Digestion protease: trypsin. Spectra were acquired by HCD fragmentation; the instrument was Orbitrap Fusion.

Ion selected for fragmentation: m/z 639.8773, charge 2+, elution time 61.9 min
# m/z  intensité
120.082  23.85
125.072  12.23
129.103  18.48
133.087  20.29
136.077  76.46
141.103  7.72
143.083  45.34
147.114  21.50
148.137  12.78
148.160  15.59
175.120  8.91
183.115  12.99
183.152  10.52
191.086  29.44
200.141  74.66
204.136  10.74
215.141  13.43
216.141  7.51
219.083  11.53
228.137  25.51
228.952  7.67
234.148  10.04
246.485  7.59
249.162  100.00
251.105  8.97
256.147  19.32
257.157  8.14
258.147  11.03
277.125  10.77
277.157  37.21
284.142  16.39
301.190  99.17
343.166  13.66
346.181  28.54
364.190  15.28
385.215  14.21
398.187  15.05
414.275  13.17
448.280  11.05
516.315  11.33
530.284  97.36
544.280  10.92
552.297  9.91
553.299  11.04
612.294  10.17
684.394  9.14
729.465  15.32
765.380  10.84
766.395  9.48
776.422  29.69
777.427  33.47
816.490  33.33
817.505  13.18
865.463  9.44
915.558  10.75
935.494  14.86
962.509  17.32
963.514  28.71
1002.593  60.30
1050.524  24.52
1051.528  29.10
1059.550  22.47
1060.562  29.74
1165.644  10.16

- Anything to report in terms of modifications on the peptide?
  None to report.

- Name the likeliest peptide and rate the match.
    LYSVSTLTLPGK [0.99]

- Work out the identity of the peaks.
  129.103 y1-H2O
136.077 imm Y
147.114 y1
204.136 y2
249.162 a2
277.157 b2
301.190 y3
346.181 b3-H2O
364.190 b3
414.275 y4
816.490 y8
915.558 y9
1002.593 y10
Probably co-isolated: NLDAVDVFEQK, charge 2, m/z 639.33; its peaks: b2 228.137, b3 343.166, y6 765.380, y8 935.494, y9 1050.524